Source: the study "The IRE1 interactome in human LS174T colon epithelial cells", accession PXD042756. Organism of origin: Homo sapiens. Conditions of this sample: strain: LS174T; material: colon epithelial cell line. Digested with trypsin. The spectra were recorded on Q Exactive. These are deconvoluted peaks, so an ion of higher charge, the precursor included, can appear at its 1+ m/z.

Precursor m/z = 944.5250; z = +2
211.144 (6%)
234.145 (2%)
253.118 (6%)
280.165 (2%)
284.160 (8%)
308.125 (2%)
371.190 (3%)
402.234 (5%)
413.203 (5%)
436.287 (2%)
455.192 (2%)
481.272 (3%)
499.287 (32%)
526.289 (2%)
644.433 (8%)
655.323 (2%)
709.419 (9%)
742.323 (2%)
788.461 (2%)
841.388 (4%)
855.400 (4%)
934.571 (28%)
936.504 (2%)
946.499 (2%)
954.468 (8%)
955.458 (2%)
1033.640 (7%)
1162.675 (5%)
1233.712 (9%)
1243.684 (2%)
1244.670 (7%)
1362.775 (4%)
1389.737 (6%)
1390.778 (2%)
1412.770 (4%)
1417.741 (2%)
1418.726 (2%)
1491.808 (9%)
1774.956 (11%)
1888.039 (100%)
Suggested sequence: LPSVEEAEVPKPLPPASK
Est. probability: 0.99
Mods: none; Share of listed intensity explained: 82%; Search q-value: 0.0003; Residues whose order the peaks leave open: S3-V4, P10-K11, P12-L13, P15-A16, S17-K18
Labelled peaks: 234.145 is y2, 402.234 is y4, 499.287 is y5, 709.419 is y7, 934.571 is y9, 1033.640 is y10, 1162.675 is y11, 1233.712 is y12, 1362.775 is y13, 1491.808 is y14, 1774.956 is y17, 211.144 is b2, 526.289 is b5, 655.323 is b6, 855.400 is b8, 954.468 is b9, 1389.737 is b13, 481.272 is y5-H2O, 280.165 is b3-H2O, 1888.039 is precursor, 284.160 is int. PSV, 413.203 is int. PSVE